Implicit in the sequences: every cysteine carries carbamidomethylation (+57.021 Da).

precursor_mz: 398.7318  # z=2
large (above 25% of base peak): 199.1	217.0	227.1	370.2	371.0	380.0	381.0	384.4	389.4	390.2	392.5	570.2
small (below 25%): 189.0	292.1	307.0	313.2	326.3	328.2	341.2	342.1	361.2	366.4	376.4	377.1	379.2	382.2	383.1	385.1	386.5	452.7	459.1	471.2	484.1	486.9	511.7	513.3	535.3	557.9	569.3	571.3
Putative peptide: IIVSDLH, probability 0.80; alternatively LIVVHTD, probability 0.15
Observed mass: 795.449 Da
Matched peaks (first sequence):
- y3, 384.4
- y4, 471.2
- y5, 570.2
- b2, 227.1
- b3, 326.3
- a2, 199.1
- precursor-H2O++, 389.4
- y5 isotope, 571.3

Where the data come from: Measured on Orbitrap Fusion ETD (CID). Fragment tolerance: 0.5 m/z. Material: synthetic peptides.